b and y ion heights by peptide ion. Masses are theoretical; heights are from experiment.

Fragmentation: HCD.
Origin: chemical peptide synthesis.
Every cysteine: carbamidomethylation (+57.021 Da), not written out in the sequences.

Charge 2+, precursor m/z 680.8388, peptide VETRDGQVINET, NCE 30
885.442(100) = b8,
998.527(87) = b9,
786.374(47) = b7,
621.310(28) = b11 2+,
1112.569(27) = b10,
363.151(23) = y3,
443.225(20) = b8 2+,
393.691(13) = b7 2+,
249.108(11) = y2,
486.267(8) = b4,
120.066(7) = y1,
476.235(6) = y4,
499.767(6) = b9 2+,
556.788(6) = b10 2+,
601.294(6) = b5,
658.315(4) = b6,
229.118(3) = b2,
1241.612(3) = b11,
330.166(2) = b3,
1031.512(2) = y9,
1132.559(2) = y10

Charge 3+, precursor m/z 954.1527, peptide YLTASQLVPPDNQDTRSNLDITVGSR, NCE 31
992.988(100) = y18 2+,
1042.522(22) = y19 2+,
838.422(21) = y15 2+,
632.373(16) = y6,
1099.064(14) = y20 2+,
895.935(13) = y16 2+,
1206.609(8) = y22 2+,
277.155(6) = b2,
659.857(6) = y12 2+,
378.202(5) = b3,
777.414(5) = b7,
944.461(3) = y17 2+,
1163.093(3) = y21 2+,
1242.128(3) = y23 2+,
1292.652(3) = y24 2+,
1318.707(3) = y12

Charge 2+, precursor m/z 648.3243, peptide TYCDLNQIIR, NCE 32
1031.530(100) = y8,
871.500(47) = y7,
756.473(32) = y6,
643.389(29) = y5,
265.118(17) = b2,
175.119(16) = y1,
288.203(12) = y2,
529.346(10) = y4,
401.287(9) = y3,
516.269(6) = y8 2+,
540.176(3) = b4,
425.149(2) = b3,
597.800(2) = y9 2+,
1194.594(2) = y9

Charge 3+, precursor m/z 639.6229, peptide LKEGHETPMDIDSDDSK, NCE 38
234.145(100) = y2,
666.258(66) = y6,
894.369(57) = y8,
551.231(55) = y5,
349.172(38) = y3,
1025.409(31) = y9,
779.342(30) = y7,
147.113(26) = y1,
795.400(23) = b7,
1122.462(20) = y10,
1138.520(13) = b10,
694.352(11) = b6,
464.199(9) = y4,
565.309(9) = b5,
446.730(8) = b8 2+,
242.186(7) = b2

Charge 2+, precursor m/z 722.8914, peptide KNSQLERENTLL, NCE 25
657.344(100) = b11 2+,
600.802(33) = b10 2+,
1316.680(14) = y11,
1202.638(11) = y10,
874.463(9) = y7,
700.362(7) = b6,
745.420(6) = y6,
987.547(6) = y8,
243.145(5) = b2,
245.186(5) = y2,
550.278(5) = b9 2+,
1115.605(4) = y9,
658.844(3) = y11 2+,
856.464(3) = b7,
985.506(3) = b8,
1099.549(3) = b9,
458.236(2) = b4

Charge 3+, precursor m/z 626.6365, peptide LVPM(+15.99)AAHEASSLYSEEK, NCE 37
492.230(100) = y4,
655.293(86) = y5,
276.155(65) = y2,
213.160(62) = b2,
1013.479(61) = y9,
942.441(58) = y8,
801.877(53) = b15 2+,
147.113(47) = y1,
1142.521(39) = y10,
833.375(38) = y15 2+,
1279.580(34) = y11,
768.377(30) = y6,
855.409(29) = y7,
640.294(26) = y11 2+,
405.198(19) = y3,
784.849(17) = y14 2+,
711.331(14) = y13 2+,
1110.525(12) = b11,
1421.654(11) = y13,
675.812(10) = y12 2+,
1350.617(9) = y12,
555.766(4) = b11 2+

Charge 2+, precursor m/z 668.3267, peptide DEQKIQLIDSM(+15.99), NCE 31
253.085(100) = y2,
166.053(83) = y1,
368.112(46) = y3,
614.314(40) = b5,
742.373(36) = b6,
855.457(34) = b7,
968.541(21) = b8,
373.135(19) = b3,
245.077(13) = b2,
501.230(12) = b4,
481.196(11) = y4,
594.280(10) = y5,
1083.568(8) = b9

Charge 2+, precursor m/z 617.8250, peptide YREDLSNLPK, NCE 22
244.166(100) = y2,
991.484(59) = b8,
671.409(17) = y6,
564.241(16) = b4,
878.400(10) = b7,
357.250(6) = y3,
496.246(6) = b8 2+,
544.772(4) = b9 2+,
147.113(3) = y1,
320.172(3) = b2,
558.325(3) = y5,
915.478(3) = y8,
439.704(2) = b7 2+,
471.293(2) = y4,
677.325(2) = b5,
449.214(1) = b3,
764.357(1) = b6,
786.436(1) = y7

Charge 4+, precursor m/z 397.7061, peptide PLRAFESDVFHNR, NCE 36
426.221(100) = y3,
573.289(84) = y4,
289.162(58) = y2,
213.614(47) = y3 2+,
916.452(43) = b8,
175.119(38) = y1,
287.148(21) = y4 2+,
672.358(17) = y5,
367.245(11) = b3,
458.730(11) = b8 2+,
585.351(11) = b5,
714.393(11) = b6,
357.700(10) = b6 2+,
787.385(6) = y6,
211.144(5) = b2,
336.682(5) = y5 2+,
438.282(5) = b4,
874.417(5) = y7,
184.126(4) = b3 2+,
293.179(3) = b5 2+,
401.216(2) = b7 2+,
437.712(1) = y7 2+

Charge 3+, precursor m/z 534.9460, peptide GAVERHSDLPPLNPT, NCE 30
217.118(100) = y2,
531.770(74) = b10 2+,
483.244(47) = b9 2+,
965.480(35) = b9,
580.296(24) = b11 2+,
693.860(23) = b13 2+,
426.702(21) = b8 2+,
636.838(21) = b12 2+,
852.396(15) = b8,
331.161(4) = y3,
120.066(3) = y1,
650.337(3) = b6,
513.278(2) = b5,
1062.533(2) = b10,
228.134(1) = b3,
737.369(1) = b7

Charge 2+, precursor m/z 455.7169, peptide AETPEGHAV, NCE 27
609.299(100) = y6,
201.087(73) = b2,
305.153(48) = y6 2+,
710.347(46) = y7,
355.677(43) = y7 2+,
302.135(25) = b3,
512.246(10) = y5,
383.204(9) = y4,
189.123(4) = y2,
326.182(4) = y3,
118.086(2) = y1,
397.177(2) = b8 2+,
839.389(1) = y8

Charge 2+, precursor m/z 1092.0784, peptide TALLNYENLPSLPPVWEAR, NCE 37
1151.621(100) = y10,
854.452(73) = y7,
286.176(24) = b3,
173.092(21) = b2,
246.156(18) = y2,
175.119(11) = y1,
1378.748(11) = y12,
1264.705(10) = y11,
561.278(9) = y4,
1507.790(8) = y13,
757.399(6) = y6,
375.199(5) = y3,
967.536(5) = y8,
1054.568(5) = y9,
399.260(3) = b4,
676.366(3) = b6,
1670.854(3) = y14,
513.303(2) = b5,
660.346(2) = y5,
1032.536(2) = b9,
1784.897(2) = y15,
805.409(1) = b7